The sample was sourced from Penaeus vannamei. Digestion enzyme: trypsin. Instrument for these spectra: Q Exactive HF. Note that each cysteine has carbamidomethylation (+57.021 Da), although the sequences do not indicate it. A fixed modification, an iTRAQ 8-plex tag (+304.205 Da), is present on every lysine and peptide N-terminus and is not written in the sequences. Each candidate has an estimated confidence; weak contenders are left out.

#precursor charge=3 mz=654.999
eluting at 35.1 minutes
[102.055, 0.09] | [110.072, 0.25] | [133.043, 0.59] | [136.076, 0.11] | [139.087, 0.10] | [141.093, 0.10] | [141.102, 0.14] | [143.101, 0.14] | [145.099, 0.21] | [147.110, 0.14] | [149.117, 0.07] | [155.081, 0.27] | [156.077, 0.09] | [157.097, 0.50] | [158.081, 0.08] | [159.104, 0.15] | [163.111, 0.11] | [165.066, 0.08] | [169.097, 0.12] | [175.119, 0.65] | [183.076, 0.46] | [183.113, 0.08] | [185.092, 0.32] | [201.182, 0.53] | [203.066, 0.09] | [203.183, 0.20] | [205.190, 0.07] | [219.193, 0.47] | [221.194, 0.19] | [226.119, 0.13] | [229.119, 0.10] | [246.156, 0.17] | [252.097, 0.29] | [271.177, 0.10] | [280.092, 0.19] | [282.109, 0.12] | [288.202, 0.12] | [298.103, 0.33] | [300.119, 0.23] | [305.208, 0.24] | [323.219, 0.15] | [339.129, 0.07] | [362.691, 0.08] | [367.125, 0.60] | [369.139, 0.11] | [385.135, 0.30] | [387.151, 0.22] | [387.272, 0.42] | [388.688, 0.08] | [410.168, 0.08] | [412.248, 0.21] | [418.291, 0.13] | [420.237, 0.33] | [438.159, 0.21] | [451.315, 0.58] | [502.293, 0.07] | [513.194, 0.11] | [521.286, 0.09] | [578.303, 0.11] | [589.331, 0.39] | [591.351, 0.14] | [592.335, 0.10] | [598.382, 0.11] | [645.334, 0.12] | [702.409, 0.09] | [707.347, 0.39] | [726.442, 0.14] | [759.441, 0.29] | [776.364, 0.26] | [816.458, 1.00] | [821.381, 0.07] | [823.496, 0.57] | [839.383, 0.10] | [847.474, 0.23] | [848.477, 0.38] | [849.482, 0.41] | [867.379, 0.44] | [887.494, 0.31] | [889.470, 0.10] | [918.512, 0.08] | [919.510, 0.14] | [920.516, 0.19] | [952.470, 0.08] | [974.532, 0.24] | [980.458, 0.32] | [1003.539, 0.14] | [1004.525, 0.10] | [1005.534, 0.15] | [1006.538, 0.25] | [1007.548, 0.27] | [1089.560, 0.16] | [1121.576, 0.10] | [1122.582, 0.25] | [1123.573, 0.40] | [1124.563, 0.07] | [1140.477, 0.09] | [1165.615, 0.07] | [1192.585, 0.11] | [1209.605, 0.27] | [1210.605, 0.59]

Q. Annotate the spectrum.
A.
  451.315 y1 +K
  598.382 y2 +F
  726.442 y4 +AG
  823.496 y5 +P
  412.248 y5^2+
  420.237 b1 +D
  521.286 b2 +T
  578.303 b3 +G
  707.347 b4 +E
  867.379 b5 +C
  980.458 b6 +L
  1140.477 b7 +C
  839.383 a5
  952.470 a6
  102.055 immonium E
  133.043 immonium C(cam)

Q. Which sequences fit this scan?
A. DTGECLCPAGFK
Match confidence: confident, 99%

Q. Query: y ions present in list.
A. y1, y2, y4 and y5.

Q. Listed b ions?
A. b1, b2, b3, b4, b5, b6 and b7.